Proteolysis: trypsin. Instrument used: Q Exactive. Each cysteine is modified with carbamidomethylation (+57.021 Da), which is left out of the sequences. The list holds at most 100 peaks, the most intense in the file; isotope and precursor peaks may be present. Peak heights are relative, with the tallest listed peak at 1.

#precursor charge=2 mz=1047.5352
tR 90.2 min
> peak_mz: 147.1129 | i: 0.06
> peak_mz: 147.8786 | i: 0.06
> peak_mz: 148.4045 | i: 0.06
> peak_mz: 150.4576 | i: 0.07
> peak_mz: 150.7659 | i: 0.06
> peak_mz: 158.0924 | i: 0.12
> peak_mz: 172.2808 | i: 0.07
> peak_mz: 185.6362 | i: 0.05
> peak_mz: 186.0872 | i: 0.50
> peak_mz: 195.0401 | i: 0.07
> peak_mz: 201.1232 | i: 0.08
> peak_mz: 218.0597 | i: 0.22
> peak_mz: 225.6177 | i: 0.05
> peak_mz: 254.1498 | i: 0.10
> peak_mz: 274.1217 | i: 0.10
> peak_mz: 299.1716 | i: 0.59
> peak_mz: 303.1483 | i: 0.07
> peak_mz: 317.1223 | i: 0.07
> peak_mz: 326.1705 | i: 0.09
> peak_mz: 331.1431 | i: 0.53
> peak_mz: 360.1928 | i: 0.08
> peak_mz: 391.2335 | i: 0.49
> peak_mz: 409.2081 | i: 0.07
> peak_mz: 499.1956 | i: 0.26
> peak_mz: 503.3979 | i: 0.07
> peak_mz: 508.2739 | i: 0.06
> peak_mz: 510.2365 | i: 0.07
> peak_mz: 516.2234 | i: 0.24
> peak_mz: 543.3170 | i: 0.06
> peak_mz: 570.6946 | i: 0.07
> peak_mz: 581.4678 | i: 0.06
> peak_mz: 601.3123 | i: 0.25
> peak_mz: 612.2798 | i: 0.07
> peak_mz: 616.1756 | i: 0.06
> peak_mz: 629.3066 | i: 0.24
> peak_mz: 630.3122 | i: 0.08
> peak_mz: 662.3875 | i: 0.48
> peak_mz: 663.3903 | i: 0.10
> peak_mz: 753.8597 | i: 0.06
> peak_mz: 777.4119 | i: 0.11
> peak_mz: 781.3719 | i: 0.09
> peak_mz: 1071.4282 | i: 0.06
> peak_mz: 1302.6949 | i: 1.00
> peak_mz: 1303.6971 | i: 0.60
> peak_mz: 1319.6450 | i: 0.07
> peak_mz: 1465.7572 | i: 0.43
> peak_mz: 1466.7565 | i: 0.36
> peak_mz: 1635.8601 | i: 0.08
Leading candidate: NALCGIYPEVTVDGTLPFK [high, 99%]
Modified residues: only the fixed ones
Elemental formula: C95H148N22O29S
Calculated monoisotopic mass: 2093.0503 Da
Precursor mass error: +2.6 ppm
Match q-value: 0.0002
Observed mass: 2093.056 Da
Ions assigned: y1+ at 147.1129; a2+ at 158.0924; b2+ at 186.0872; VT internal at 201.1232; CG internal at 218.0597; LC internal at 274.1217; b3+ at 299.1716; PEV internal at 326.1705; LCG internal at 331.1431; y3+ at 391.2335; b5-NH3+ at 499.1956; b5+ at 516.2234; a6+ at 601.3123; b6-NH3+ at 612.2798; b6+ at 629.3066; b6+ 13C at 630.3122; y6+ at 662.3875; y6+ 13C at 663.3903; y7+ at 777.4119; y12+ at 1302.6949; y12+ 13C at 1303.6971; y13+ at 1465.7572; y13+ 13C at 1466.7565; y15+ at 1635.8601